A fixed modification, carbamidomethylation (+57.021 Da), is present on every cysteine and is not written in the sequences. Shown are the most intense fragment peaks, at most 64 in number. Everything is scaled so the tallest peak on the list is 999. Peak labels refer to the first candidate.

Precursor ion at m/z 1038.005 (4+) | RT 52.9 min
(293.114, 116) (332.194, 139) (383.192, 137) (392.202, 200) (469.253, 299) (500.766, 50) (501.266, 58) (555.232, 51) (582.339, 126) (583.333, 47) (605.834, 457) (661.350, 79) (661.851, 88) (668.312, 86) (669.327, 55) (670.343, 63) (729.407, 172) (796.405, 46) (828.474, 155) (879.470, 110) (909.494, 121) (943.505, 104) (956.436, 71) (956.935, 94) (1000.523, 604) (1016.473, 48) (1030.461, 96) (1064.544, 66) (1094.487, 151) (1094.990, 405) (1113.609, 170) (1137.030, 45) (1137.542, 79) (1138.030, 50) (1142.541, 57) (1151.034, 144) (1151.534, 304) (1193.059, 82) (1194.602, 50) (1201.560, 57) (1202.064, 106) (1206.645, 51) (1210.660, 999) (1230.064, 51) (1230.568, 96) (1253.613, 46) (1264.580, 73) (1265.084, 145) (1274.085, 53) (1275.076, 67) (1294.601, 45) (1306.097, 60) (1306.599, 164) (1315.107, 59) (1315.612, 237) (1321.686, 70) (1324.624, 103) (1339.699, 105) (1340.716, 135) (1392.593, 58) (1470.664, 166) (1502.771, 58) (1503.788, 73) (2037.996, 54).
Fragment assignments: nothing assigned
Peptide candidates: none found
Observed mass: 4147.991 Da

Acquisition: The peptides come from proteins digested with trypsin. Mass spectrometer used: Q Exactive HF.